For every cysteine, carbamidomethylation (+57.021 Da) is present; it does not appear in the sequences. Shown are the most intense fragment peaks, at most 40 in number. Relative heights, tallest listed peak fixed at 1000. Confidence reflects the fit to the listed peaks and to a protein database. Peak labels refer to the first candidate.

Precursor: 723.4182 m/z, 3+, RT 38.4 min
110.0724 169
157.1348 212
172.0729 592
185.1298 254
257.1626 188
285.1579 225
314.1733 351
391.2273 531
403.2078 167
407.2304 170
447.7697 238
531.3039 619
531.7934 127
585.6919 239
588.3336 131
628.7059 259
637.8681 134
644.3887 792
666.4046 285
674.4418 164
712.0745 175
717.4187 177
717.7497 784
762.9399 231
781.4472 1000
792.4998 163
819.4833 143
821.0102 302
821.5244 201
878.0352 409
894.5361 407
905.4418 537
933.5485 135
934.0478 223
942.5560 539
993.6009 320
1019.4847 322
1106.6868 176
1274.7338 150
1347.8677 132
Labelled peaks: imm. H = 110.0724, b2 = 172.0729, a3 = 257.1626, b3 = 285.1579, y6^2+ = 391.2273, y3 = 403.2078, y7^2+ = 447.7697, y4 = 531.3039, b10^2+ = 531.7934, b11^2+ = 588.3336, y16^3+ = 628.7059, b12^2+ = 637.8681, y5 = 644.3887, y17^3+ = 666.4046, y11^2+ = 674.4418, precursor-H2O^3+ = 717.4187, precursor-NH3^3+ = 717.7497, b14^2+ = 762.9399, y6 = 781.4472, y13^2+ = 792.4998, b15^2+ = 819.4833, y14^2+ = 821.0102, y15^2+ = 878.0352, y7 = 894.5361, y16-H2O^2+ = 933.5485, y16-NH3^2+ = 934.0478, y16^2+ = 942.5560, y8 = 993.6009, y9 = 1106.6868, b12 = 1274.7338, y11 = 1347.8677
Peptide matches:
* GNIENGHVKLIVIHLKNNR [99%]
Molecular formula: C95H162N32O26 | Error: -0.5 ppm | Intensity explained: 80% | Organism: Homo sapiens | Residues whose order the peaks leave open: G1-N2, H7-V8, K9-L10, N17-R19

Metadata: The material is from Homo sapiens. Cleavage enzyme: trypsin. Frag. method: HCD.